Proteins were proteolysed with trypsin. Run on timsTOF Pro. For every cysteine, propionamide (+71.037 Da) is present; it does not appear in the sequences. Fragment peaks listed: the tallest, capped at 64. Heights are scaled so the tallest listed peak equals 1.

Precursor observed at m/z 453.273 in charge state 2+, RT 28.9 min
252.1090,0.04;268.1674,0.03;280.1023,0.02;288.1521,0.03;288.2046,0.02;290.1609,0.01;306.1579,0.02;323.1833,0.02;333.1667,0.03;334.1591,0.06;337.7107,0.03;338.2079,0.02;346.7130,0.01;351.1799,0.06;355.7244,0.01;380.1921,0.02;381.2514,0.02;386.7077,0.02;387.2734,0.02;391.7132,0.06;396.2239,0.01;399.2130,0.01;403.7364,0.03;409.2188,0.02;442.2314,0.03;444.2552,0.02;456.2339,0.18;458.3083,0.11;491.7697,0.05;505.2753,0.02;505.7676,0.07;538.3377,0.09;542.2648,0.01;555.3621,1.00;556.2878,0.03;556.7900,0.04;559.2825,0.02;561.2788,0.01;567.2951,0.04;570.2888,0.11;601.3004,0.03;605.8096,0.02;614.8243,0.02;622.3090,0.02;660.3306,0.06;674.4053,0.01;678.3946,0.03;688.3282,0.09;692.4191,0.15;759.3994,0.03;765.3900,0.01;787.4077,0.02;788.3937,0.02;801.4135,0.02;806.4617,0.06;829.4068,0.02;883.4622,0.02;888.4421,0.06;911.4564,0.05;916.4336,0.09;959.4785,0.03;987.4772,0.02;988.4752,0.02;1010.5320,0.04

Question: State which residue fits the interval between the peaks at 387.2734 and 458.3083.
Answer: The peaks are 71.0349 apart, matching alanine (A) with residue mass 71.0371.

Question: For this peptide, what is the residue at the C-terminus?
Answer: Residue: arginine (R).

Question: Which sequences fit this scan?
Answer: VNHPAVLR (confident, 99%)

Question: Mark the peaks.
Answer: int NH (252.11), int PAV (268.17), y2 (288.20), int HPA (306.16), a3 (323.18), b3-H2O (333.17), y6^2 (346.71), b3 (351.18), int PAVL (381.25), y3 (387.27), y7^2 (403.74), y4 (458.31), y5-NH3 (538.34), y5 (555.36), b6-NH3 (601.30), y6 (692.42), y7 (806.46)

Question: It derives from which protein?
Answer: Deoxyribose-phosphate aldolase (DERA, Q9Y315), residues 20 to 27.

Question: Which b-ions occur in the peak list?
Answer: b3.

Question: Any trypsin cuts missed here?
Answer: No.